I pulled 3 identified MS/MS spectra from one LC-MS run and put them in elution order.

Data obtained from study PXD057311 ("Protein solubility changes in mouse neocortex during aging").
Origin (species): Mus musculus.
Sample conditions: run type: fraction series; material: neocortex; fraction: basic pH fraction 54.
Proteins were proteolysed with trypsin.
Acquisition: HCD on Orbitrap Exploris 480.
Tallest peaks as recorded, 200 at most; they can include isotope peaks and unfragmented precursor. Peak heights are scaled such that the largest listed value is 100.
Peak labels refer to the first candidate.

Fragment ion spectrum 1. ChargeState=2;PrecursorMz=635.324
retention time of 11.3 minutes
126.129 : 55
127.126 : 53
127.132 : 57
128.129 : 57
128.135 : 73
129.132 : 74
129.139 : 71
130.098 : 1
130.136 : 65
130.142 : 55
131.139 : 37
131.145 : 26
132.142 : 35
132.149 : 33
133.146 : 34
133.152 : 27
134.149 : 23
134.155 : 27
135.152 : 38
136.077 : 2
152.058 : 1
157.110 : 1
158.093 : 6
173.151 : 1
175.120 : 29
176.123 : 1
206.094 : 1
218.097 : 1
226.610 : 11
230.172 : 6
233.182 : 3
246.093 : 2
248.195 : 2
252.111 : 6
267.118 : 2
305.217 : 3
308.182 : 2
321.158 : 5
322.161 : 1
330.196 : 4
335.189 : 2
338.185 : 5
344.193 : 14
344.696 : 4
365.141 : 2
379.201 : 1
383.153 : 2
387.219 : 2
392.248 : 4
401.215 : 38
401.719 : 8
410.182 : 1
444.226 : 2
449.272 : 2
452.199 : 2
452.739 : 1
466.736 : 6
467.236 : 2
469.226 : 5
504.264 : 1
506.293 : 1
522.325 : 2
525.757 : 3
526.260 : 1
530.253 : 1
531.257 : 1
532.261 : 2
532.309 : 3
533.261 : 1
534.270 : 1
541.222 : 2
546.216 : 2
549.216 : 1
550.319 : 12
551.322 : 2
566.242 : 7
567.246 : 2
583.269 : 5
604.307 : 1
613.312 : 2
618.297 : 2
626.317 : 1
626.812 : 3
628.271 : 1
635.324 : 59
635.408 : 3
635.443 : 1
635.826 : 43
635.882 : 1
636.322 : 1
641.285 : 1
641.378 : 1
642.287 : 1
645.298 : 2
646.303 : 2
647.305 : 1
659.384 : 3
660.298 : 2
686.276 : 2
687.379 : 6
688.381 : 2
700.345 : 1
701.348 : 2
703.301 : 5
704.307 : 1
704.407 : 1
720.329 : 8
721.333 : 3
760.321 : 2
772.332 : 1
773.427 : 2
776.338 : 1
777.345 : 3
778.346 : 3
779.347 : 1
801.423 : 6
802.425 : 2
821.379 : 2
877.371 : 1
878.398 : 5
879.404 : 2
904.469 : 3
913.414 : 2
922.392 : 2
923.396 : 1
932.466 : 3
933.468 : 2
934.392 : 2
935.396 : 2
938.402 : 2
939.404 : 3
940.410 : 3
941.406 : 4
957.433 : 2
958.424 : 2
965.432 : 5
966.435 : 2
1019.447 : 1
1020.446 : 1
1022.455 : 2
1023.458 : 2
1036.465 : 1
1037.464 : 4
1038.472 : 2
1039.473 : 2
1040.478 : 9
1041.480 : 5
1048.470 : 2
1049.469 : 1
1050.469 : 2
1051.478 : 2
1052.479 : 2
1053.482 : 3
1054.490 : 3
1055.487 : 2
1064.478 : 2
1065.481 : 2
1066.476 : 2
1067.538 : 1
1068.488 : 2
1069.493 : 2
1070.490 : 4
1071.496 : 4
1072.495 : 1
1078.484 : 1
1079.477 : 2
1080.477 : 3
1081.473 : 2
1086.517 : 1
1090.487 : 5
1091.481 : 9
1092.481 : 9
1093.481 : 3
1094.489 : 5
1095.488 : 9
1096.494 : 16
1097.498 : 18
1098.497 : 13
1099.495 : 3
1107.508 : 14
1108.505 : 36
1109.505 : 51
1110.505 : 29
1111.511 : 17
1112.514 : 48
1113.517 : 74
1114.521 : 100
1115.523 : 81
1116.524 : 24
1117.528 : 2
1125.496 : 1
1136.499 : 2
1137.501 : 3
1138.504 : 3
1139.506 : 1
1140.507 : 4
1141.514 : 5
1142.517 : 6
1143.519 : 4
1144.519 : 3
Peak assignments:
y1 +R	175.120
y2 +Y	338.185
y3 +M	469.226
y4 +N	583.269
y5 +H	720.329
y6 +T	821.379
y7 +G	878.398
b1 +[TMTpro]-S	392.248
b2 +G	449.272
b3 +T	550.319
b4 +H	687.379
b4 2+	344.193
b5 +N	801.423
b5 2+	401.215
b6 +M	932.466
b6 2+	466.736
y1-H2O	157.110
y1-NH3	158.093
y2-NH3	321.158
y3-NH3	452.199
y4-NH3	566.242
y5-NH3	703.301
b3-H2O	532.309
b4-H2O 2+	335.189
a3	522.325
a4	659.384
a5	773.427
a6	904.469
precursor-H2O 2+	626.317
precursor-NH3 2+	626.812
precursor 2+	635.324
HNM internal	383.153
GTHN internal	410.182
HNMY internal	546.216
Y immonium	136.077
intact tag	305.217
reporter	126.129
reporter	127.126
reporter	127.132
reporter	128.129
reporter	128.135
reporter	129.132
reporter	129.139
reporter	130.136
reporter	130.142
reporter	131.139
reporter	131.145
reporter	132.142
reporter	132.149
reporter	133.146
reporter	133.152
reporter	134.149
reporter	134.155
reporter	135.152
y1 13C	176.123
y2-NH3 13C	322.161
b4 2+ 13C	344.696
b5 2+ 13C	401.719
b6 2+ 13C	467.236
b3 13C	551.322
y4-NH3 13C	567.246
precursor 2+ 13C	635.826
precursor 2+ 13C2	636.322
b4 13C	688.381
y5-NH3 13C	704.307
y5 13C	721.333
b5 13C	802.425
y7 13C	879.404
b6 13C	933.468
Suggested sequence: [TMTpro]-SGTHNMYR, 99%
Protein's organism: Mus musculus | Neutral mass: 1268.633 Da | Order taken from the database: none

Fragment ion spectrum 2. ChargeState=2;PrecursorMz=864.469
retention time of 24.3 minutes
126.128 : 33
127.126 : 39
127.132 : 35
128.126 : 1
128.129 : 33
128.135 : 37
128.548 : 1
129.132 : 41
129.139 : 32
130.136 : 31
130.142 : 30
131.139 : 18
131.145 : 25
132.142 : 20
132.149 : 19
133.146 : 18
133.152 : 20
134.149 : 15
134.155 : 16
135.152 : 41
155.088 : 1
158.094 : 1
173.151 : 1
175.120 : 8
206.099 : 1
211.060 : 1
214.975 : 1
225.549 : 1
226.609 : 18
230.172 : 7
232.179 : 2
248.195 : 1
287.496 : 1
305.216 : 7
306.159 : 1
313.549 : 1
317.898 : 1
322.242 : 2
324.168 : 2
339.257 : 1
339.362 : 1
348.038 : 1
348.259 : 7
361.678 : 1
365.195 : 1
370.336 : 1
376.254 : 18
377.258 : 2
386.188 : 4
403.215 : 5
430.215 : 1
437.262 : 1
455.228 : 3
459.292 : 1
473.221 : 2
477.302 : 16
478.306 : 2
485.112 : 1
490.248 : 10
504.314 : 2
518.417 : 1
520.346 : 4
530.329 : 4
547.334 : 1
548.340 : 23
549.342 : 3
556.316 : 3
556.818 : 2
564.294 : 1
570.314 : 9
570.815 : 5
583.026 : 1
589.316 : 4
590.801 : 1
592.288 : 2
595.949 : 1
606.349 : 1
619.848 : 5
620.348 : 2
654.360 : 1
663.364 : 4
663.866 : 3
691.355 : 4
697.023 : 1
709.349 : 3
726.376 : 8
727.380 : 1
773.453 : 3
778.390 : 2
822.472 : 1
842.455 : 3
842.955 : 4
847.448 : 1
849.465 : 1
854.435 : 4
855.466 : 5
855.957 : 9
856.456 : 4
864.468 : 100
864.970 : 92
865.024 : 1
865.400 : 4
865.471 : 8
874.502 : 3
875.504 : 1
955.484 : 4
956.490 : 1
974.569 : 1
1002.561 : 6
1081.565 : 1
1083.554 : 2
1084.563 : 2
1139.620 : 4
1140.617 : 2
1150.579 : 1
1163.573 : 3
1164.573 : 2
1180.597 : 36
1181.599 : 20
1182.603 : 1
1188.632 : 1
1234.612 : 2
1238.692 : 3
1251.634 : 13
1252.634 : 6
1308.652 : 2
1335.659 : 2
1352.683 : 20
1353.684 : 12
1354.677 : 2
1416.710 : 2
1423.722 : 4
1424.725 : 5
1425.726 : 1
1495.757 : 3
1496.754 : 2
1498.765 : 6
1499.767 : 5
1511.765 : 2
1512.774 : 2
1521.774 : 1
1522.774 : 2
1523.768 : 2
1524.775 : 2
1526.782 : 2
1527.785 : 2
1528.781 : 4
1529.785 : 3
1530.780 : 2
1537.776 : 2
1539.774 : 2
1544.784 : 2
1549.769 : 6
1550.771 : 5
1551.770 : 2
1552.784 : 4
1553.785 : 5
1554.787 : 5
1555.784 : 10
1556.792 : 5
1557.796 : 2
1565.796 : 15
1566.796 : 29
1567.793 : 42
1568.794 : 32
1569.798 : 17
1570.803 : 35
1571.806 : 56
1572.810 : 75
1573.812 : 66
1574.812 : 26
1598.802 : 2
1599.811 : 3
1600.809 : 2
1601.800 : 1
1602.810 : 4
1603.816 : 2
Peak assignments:
y1 +R	175.120
y2 +M	306.159
y3 +P	403.215
y4 +S	490.248
y5 +V	589.316
y6 +H	726.376
y7 +Q	854.435
y8 +T	955.484
y10 +PQ	1180.597
y10 2+	590.801
y11 +A	1251.634
y12 +T	1352.683
b1 +[TMTpro]-A	376.254
b2 +T	477.302
b3 +A	548.340
b5 +PQ	773.453
b6 +T	874.502
b7 +Q	1002.561
b8 +H	1139.620
b8 2+	570.314
b9 +V	1238.692
b9 2+	619.848
b10 2+ +S	663.364
y1-NH3	158.094
y3-NH3	386.188
y4-NH3	473.221
y6-NH3	709.349
y10-NH3	1163.573
y11-NH3	1234.612
y12-NH3	1335.659
b2-H2O	459.292
b3-H2O	530.329
b10-H2O 2+	654.360
a1	348.259
a3	520.346
a7	974.569
precursor-H2O 2+	855.466
precursor-NH3 2+	855.957
precursor 2+	864.468
HVS internal	324.168
QHV internal	365.195
PQTQ internal	455.228
PQTQH internal	592.288
PQTQHV internal	691.355
intact tag	305.216
reporter	126.128
reporter	127.126
reporter	127.132
reporter	128.126
reporter	128.129
reporter	128.135
reporter	129.132
reporter	129.139
reporter	130.136
reporter	130.142
reporter	131.139
reporter	131.145
reporter	132.142
reporter	132.149
reporter	133.146
reporter	133.152
reporter	134.149
reporter	134.155
reporter	135.152
b1 13C	377.258
b2 13C	478.306
b3 13C	549.342
b8 2+ 13C	570.815
b9 2+ 13C	620.348
b10 2+ 13C	663.866
y6 13C	727.380
precursor-NH3 2+ 13C	856.456
precursor 2+ 13C	864.970
precursor 2+ 13C2	865.471
b6 13C	875.504
y8 13C	956.490
b8 13C	1140.617
y10-NH3 13C	1164.573
y10 13C	1181.599
y10 13C2	1182.603
y11 13C	1252.634
y12 13C	1353.684
y12 13C2	1354.677
Suggested sequence: [TMTpro]-ATAPQTQHVSPMR, 99%
Protein's organism: Mus musculus | Neutral mass: 1726.923 Da | Order taken from the database: P4-Q5

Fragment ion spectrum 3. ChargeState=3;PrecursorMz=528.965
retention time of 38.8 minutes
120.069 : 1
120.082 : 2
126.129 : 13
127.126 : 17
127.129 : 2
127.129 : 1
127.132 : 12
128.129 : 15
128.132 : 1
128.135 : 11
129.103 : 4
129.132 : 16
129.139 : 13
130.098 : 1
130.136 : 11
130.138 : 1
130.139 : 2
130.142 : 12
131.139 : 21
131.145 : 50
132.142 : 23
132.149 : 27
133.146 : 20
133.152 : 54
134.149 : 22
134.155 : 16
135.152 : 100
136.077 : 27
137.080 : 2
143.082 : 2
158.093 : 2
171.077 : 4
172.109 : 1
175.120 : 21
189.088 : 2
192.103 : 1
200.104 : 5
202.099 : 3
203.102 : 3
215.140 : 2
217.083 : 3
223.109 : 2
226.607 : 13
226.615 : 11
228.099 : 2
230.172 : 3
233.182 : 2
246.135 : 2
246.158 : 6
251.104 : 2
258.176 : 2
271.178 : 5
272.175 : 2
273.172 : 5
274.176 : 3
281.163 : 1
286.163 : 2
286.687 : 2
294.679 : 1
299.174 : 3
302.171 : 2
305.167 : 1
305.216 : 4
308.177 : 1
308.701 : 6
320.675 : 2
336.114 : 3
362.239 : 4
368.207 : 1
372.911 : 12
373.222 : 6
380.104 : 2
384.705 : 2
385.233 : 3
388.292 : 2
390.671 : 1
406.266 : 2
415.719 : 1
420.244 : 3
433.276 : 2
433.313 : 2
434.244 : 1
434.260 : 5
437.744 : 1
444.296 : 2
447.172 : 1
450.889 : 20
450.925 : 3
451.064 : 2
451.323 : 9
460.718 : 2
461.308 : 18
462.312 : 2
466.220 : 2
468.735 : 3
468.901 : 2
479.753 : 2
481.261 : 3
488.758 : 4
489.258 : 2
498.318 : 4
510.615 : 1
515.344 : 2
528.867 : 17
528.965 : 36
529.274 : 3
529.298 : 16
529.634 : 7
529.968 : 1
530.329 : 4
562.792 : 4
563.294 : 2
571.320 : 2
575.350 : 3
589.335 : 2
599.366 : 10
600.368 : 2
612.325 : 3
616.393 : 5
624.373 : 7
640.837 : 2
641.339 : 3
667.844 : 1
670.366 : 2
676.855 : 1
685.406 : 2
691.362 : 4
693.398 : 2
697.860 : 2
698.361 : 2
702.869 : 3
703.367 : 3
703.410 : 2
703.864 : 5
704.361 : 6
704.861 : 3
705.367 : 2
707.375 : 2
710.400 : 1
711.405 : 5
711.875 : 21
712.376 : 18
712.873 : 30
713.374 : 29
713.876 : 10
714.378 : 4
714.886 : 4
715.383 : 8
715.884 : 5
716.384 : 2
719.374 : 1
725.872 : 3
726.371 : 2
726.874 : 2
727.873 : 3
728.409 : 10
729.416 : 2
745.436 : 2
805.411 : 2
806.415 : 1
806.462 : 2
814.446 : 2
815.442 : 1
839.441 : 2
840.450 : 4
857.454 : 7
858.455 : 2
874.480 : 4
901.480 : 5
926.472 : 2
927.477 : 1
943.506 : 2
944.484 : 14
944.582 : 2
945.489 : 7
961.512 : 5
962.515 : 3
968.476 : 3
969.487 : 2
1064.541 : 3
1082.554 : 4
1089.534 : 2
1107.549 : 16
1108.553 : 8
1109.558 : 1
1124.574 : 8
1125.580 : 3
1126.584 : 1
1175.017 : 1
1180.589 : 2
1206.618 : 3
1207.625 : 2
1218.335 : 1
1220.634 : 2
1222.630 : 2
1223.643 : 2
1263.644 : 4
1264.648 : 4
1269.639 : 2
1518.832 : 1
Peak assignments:
y1 +R	175.120
y2 +A	246.158
y4 +LR	515.344
y4 2+	258.176
y5 +T	616.393
y5 2+	308.701
y6 +E	745.436
y6 2+	373.222
y7 +E	874.480
y7 2+	437.744
y8 +S	961.512
y8 2+	481.261
y9 +Y	1124.574
y9 2+	562.792
y10 +V	1223.643
y10 2+	612.325
b1 +[TMTpro]-G	362.239
b2 +V	461.308
b3 +Y	624.373
b4 +S	711.405
b5 +E	840.450
b9 2+	670.366
y1-NH3	158.093
y3-NH3	385.233
y4-NH3	498.318
y5-NH3	599.366
y6-NH3	728.409
y7-NH3	857.454
y8-H2O	943.506
y8-NH3	944.484
y9-NH3	1107.549
y10-NH3	1206.618
b4-H2O	693.398
a2	433.313
precursor 3+	528.965
SE-CO internal	189.088
TL internal	215.140
SE internal	217.083
YS-CO internal	223.109
YS internal	251.104
SEET internal	447.172
Y immonium	136.077
intact tag	305.216
reporter	126.129
reporter	127.126
reporter	127.129
reporter	127.129
reporter	127.132
reporter	128.129
reporter	128.132
reporter	128.135
reporter	129.132
reporter	129.139
reporter	130.136
reporter	130.138
reporter	130.139
reporter	130.142
reporter	131.139
reporter	131.145
reporter	132.142
reporter	132.149
reporter	133.146
reporter	133.152
reporter	134.149
reporter	134.155
reporter	135.152
Y immonium 13C	137.080
b2 13C	462.312
precursor 3+ 13C	529.298
precursor 3+ 13C2	529.634
precursor 3+ 13C3	529.968
y9 2+ 13C	563.294
y5-NH3 13C	600.368
y6-NH3 13C	729.416
y7-NH3 13C	858.455
y8-NH3 13C	945.489
y8 13C	962.515
y9-NH3 13C	1108.553
y9-NH3 13C2	1109.558
y9 13C	1125.580
y9 13C2	1126.584
y10-NH3 13C	1207.625
Suggested sequence: [TMTpro]-GVYSEETLRAR, 99%
Protein's organism: Mus musculus | Neutral mass: 1583.873 Da | Order taken from the database: L8-R9